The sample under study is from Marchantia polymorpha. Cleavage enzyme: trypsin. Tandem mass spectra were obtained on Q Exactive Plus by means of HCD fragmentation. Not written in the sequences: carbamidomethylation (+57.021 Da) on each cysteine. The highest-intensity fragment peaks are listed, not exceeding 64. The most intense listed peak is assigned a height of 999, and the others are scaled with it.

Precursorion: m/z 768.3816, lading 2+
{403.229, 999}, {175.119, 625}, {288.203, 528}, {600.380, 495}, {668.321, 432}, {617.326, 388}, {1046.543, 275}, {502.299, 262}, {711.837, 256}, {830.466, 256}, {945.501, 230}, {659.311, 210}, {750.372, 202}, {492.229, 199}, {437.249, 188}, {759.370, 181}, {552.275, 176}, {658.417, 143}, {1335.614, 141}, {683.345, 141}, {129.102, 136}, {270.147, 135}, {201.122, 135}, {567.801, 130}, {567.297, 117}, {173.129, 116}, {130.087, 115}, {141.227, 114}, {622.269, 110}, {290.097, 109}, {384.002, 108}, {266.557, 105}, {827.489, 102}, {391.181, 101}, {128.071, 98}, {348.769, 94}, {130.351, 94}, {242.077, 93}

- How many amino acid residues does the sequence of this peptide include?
  Length: 14 residues.

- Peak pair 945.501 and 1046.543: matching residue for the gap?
  The gap amounts to 101.042; the matching residue is threonine (T) at residue mass 101.048.

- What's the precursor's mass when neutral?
  Neutral mass = 2 × (m/z − 1.00728) = 1534.749 Da.

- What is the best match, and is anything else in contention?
  LSSDSTDTEPVTKR (99%)

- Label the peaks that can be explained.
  {"175.119": "y1", "600.380": "y5", "830.466": "y7", "945.501": "y8", "1046.543": "y9", "567.297": "y10²⁺", "1335.614": "y12", "668.321": "y12²⁺", "711.837": "y13²⁺", "201.122": "b2", "659.311": "y12-H2O²⁺", "270.147": "b3-H2O", "173.129": "a2", "759.370": "prec-H2O²⁺", "290.097": "SSD internal", "567.801": "y10²⁺ iso1"}

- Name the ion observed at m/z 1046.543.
  The ion observed at m/z 1046.543 is y9. It represents the last 9 residues (TDTEPVTKR), charge 1+.

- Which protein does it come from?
  MBD domain-containing protein (AXG93_3102s1610, A0A176W8J5), residues 96 to 109.

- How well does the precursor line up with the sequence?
  The error is +0.8 ppm relative to the theoretical m/z of 768.3810.